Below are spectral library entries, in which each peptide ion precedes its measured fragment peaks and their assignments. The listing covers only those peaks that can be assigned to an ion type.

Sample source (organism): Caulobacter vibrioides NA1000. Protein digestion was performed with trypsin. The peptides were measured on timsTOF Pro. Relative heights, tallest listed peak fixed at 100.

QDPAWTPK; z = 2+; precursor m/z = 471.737
244.16		17 = y2,
324.12		10 = b3-NH3,
341.69		5 = y6-NH3++,
345.21		16 = y3,
355.18		6 = internal-PAW,
394.17		9 = b4-H2O,
395.16		8 = b4-NH3,
456.22		27 = internal-PAWT,
463.22		6 = prec-NH3++,
513.29		10 = y4-H2O,
531.29		24 = y4,
602.33		41 = y5,
681.29		3 = b6-H2O,
681.37		4 = y6-H2O,
699.38		100 = y6,
814.41		7 = y7
Est. probability: 0.99